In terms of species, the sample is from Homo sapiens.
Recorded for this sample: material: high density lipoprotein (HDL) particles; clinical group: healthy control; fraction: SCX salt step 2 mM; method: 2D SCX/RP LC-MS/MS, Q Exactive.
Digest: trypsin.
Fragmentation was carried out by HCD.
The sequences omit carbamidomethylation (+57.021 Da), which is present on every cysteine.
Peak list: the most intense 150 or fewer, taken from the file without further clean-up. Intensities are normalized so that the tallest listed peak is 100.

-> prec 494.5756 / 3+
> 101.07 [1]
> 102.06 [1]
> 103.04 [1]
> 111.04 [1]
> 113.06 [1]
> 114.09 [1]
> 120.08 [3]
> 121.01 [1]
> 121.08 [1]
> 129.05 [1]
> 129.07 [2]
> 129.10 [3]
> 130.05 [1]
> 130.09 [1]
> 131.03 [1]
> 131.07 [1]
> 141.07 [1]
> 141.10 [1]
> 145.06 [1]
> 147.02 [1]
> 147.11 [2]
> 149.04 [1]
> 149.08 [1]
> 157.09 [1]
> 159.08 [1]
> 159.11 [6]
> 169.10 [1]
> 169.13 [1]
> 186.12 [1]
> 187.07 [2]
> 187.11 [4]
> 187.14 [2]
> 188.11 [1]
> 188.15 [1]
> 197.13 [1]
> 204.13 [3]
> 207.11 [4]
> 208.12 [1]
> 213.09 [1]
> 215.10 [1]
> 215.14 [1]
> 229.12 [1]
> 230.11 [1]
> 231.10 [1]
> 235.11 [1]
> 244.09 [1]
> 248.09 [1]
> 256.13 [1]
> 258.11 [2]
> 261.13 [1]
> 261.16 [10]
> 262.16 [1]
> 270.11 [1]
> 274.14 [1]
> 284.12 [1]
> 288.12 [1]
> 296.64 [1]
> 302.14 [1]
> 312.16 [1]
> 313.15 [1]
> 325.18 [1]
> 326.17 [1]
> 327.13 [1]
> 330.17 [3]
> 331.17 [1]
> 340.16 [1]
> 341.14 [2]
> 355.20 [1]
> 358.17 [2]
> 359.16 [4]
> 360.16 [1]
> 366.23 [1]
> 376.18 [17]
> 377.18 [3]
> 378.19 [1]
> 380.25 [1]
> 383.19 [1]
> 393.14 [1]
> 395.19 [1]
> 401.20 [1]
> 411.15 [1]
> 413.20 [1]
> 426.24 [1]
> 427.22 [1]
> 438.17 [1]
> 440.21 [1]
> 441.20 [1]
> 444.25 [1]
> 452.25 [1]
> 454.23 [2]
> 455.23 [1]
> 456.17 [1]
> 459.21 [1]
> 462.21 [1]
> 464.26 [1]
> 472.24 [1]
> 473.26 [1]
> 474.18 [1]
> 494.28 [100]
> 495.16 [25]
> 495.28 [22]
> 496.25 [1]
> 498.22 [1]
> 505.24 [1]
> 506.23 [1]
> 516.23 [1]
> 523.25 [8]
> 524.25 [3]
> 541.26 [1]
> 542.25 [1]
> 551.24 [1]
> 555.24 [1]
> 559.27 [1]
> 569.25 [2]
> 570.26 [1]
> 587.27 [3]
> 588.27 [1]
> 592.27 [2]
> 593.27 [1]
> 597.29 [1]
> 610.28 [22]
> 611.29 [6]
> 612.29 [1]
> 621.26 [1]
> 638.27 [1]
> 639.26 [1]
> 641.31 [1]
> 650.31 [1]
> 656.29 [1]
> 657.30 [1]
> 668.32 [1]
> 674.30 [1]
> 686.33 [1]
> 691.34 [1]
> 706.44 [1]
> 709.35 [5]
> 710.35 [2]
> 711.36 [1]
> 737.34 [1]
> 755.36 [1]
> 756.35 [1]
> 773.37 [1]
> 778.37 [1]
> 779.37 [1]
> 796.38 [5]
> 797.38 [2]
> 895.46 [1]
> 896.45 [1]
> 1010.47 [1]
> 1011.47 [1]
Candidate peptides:
* AGETLDVSVSFN[Deamidated]GGK, probability 99%
Mods: deamidation on N12
Molecular formula: C63H100N16O25
Precursor error: +0.3 ppm
Backbone bonds with an ion: 13 of 14
Protein: Anthrax toxin receptor 2 (ANTXR2, P58335)
Protein positions: 287-301
Measured neutral mass: 1480.705 Da
Order taken from the database: A1-G2
Annotated peaks:
147.11: y1
204.13: y2
261.16: y3
376.18: y4
523.25: y5
610.28: y6
709.35: y7
796.38: y8
895.46: y9
1010.47: y10
129.07: b2
258.11: b3
359.16: b4
472.24: b5
587.27: b6
686.33: b7
773.37: b8
129.10: y1-H2O
130.09: y1-NH3
186.12: y2-H2O
187.11: y2-NH3
358.17: y4-H2O
592.27: y6-H2O
296.64: y6-H2O++
691.34: y7-H2O
778.37: y8-H2O
341.14: b4-H2O
454.23: b5-H2O
569.25: b6-H2O
668.32: b7-H2O
755.36: b8-H2O
101.07: a2
230.11: a3
444.25: a5
559.27: a6
159.08: internal GE-CO
187.07: internal GE
187.14: internal TL-CO
197.13: internal TL-H2O
207.11: internal SF-CO
213.09: internal ET-H2O
215.10: internal DV
215.14: internal TL
229.12: internal LD
231.10: internal ET
235.11: internal SF
256.13: internal SVS-H2O
270.11: internal GET-H2O
274.14: internal SVS
284.12: internal DVS-H2O
288.12: internal GET
302.14: internal DVS
312.16: internal TLD-H2O
330.17: internal TLD
401.20: internal GETL
459.21: internal ETLD
102.06: imm. E
120.08: imm. F
121.08: imm. F 13C
188.11: y2-NH3 13C
188.15: internal TL-CO 13C
208.12: internal SF-CO 13C
262.16: y3 13C
331.17: internal TLD 13C
360.16: b4 13C
377.18: y4 13C
378.19: y4 13C2
455.23: b5-H2O 13C
524.25: y5 13C
570.26: b6-H2O 13C
588.27: b6 13C
593.27: y6-H2O 13C
611.29: y6 13C
612.29: y6 13C2
710.35: y7 13C
711.36: y7 13C2
779.37: y8-H2O 13C
797.38: y8 13C
1011.47: y10 13C